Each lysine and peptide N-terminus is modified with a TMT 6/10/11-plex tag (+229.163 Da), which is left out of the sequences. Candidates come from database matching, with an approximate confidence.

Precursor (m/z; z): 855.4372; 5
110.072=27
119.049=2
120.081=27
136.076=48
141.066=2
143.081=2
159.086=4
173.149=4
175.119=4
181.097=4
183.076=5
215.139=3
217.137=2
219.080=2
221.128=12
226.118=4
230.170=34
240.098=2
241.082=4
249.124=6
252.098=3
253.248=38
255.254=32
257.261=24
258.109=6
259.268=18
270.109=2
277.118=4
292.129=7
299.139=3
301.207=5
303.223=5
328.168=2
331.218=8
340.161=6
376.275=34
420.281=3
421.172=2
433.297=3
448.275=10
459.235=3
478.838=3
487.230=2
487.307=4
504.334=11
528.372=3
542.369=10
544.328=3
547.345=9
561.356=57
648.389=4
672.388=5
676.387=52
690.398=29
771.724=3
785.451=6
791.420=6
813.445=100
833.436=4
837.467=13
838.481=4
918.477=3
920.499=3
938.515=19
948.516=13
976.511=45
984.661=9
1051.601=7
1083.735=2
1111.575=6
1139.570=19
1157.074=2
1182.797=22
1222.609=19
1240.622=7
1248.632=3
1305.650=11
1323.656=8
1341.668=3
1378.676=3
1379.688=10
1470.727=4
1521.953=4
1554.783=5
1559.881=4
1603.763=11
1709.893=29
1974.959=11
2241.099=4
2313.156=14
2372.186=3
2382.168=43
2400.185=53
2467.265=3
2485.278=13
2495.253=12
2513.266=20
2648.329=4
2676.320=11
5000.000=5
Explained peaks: 376.28: y1 +K, 504.33: y2 +Q, 561.36: y3 +G, 690.40: y4 +E, 837.47: y5 +F, 938.52: y6 +T, 1051.60: y7 +L, 301.21: b1 +A, 448.28: b2 +F, 547.35: b3 +V, 676.39: b4 +E, 813.45: b5 +H, 976.51: b6 +Y, 1139.57: b7 +Y, 1240.62: b8 +T, 1341.67: b9 +T, 1603.76: b11 +FD, 1974.96: b14 +TNR, 2313.16: b18, 1157.07: b18(2+), 771.72: b18(3+), 2400.19: b19 +S, 2513.27: b20 +L, 2676.32: b21 +Y, 487.31: y2-17, 544.33: y3-17, 672.39: y4-18, 920.50: y6-18, 1222.61: b8-18, 1323.66: b9-18, 1470.73: b10-18, 2382.17: b19-18, 2495.25: b20-18, 1248.63: b20-17(2+), 420.28: a2, 648.39: a4, 785.45: a5, 948.52: a6, 1111.58: a7, 2372.19: a19, 2485.28: a20, 2648.33: a21, 215.14: int(LT), 219.08: int(SM), 221.13: int(TF-28), 240.10: int(QE-18), 249.12: int(TF), 258.11: int(QE), 277.12: int(FE), 292.13: int(YQ), 421.17: int(YQE), 487.23: int(DTNR), 110.07: imm(H), 120.08: imm(F), 136.08: imm(Y), 230.17: tag ion
Call: AFVEHYYTTFDTNRPGLASLYQEASMLTFEGQK
Reliability: 99%
Mods: only the fixed ones
Elemental formula: C189[13C]8H292N44[15N]2O58S
Theoretical neutral mass: 4272.1243 Da
Bonds covered: 22 of 32
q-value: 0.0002
Precursor neutral mass: 4272.150 Da

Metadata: Sample: Lathyrus oleraceus subsp. oleraceus. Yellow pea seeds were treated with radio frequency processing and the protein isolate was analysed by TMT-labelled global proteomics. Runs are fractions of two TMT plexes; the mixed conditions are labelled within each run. Sample conditions: material: seed protein isolate. The enzyme used for digestion was trypsin. Instrument of acquisition: Q Exactive.